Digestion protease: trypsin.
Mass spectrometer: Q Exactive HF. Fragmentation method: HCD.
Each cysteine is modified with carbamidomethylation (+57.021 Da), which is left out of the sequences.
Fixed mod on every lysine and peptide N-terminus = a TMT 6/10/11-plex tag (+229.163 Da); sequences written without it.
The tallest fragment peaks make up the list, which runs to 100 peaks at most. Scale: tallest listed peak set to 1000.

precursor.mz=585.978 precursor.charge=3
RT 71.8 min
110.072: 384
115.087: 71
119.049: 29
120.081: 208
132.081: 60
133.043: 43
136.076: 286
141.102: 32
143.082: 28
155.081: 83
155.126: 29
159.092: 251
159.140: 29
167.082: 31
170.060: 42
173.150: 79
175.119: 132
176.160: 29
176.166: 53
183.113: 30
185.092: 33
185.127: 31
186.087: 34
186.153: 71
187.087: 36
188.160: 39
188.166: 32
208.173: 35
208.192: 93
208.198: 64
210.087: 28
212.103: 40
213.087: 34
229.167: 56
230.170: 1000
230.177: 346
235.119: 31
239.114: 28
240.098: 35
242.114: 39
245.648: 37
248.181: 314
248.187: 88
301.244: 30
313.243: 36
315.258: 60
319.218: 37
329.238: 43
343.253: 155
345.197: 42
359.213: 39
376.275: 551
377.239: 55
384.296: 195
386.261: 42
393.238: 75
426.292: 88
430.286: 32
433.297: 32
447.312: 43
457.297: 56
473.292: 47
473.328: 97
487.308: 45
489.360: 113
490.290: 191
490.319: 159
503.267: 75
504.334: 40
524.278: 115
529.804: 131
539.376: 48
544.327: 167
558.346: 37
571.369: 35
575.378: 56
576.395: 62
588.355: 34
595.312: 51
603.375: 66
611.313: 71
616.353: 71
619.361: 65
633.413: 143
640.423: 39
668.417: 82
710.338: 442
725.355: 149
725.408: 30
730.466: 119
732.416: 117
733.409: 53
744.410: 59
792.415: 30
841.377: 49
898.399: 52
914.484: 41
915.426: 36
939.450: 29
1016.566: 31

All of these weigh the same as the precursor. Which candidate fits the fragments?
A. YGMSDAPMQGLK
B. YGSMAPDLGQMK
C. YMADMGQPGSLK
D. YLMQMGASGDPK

Answer: C (YMADMGQPGSLK). Matches among the b and y ions: 3 for A, 2 for B, 10 for C and 5 for D.

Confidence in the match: 0.99
Interpreted peaks:
intact tag 230.170
y1 376.275
b4 710.338
imm. Y 136.076
y4 633.413
y5 730.466
b2 524.278
y2 489.360
y3 576.395
b6 898.399
b3 595.312
b5 841.377
internal-PGS 242.114